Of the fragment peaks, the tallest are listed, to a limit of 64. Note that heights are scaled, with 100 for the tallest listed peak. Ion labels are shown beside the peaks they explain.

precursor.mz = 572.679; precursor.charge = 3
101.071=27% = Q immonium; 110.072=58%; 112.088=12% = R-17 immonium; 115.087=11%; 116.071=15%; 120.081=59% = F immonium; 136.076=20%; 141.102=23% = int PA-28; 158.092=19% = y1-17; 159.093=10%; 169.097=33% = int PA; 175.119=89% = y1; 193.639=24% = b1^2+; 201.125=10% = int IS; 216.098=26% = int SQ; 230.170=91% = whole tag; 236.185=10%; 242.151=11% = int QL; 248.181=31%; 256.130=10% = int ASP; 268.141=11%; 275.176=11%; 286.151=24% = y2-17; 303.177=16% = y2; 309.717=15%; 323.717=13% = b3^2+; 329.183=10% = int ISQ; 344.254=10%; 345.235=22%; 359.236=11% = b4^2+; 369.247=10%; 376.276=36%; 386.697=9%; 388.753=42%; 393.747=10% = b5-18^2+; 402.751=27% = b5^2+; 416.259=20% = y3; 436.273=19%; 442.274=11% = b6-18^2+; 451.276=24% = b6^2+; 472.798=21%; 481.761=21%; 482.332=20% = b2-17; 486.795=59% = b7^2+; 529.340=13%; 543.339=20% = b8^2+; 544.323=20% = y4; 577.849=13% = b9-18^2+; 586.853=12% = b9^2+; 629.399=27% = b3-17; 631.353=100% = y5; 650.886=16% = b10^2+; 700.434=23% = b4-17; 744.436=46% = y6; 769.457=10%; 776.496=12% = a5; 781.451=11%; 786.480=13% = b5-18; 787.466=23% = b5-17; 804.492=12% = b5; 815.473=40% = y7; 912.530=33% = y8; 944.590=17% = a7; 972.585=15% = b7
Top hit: (tmt)-RLFASPAISQLQR (confidence 0.99)
Elemental formula: C74[13C]4H131N22[15N]O20
Monoisotopic mass: 1715.0045 Da
Share of listed intensity explained: 73%
Bonds covered: 11 of 12
Protein's organism: Felis catus
Order not shown by the fragments: L2-F3

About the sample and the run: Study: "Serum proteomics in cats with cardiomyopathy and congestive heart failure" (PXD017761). Sampled organism(s): Felis catus. Protease: trypsin. Mass spectrometer used: Q Exactive.